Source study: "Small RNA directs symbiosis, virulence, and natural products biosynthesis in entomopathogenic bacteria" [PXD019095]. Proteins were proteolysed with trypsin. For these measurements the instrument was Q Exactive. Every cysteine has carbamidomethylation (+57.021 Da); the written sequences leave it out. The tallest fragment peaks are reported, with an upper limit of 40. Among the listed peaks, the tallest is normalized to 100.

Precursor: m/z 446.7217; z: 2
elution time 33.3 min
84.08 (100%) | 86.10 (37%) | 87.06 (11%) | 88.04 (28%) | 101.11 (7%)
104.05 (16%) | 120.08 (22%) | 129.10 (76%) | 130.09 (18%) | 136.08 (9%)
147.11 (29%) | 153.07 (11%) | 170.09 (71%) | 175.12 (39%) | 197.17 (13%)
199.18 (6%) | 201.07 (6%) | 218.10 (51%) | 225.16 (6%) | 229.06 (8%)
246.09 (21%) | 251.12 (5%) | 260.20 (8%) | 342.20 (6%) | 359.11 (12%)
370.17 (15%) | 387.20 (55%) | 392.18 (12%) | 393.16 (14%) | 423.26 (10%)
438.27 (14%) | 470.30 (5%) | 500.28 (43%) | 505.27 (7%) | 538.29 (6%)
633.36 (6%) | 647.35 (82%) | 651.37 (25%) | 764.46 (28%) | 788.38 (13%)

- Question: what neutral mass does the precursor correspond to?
  891.429 Da. Working: subtract the proton mass 1.00728 from the m/z, then multiply by 2.

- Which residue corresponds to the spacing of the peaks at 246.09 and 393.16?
  The gap is 147.07, which matches phenylalanine (F), residue mass 147.07.

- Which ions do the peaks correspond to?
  [(175.12, "y1 +R"), (387.20, "y3 +PD"), (500.28, "y4 +L"), (647.35, "y5 +F"), (246.09, "b2 +NM"), (393.16, "b3 +F"), (370.17, "y3-NH3"), (229.06, "b2-NH3"), (87.06, "a1"), (218.10, "a2"), (86.10, "Imm-L/I"), (88.04, "Imm-D"), (104.05, "Imm-M"), (120.08, "Imm-F")]

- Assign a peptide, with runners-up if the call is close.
  NMFLPDR
Assignment confidence: 99%
Another precursor seems to contribute: KLLDYLK [z=2] - y1 147.11, y2 260.20, y3 423.26, b4 470.30, y4 538.29, b5 633.36, y5 651.37, y6 764.46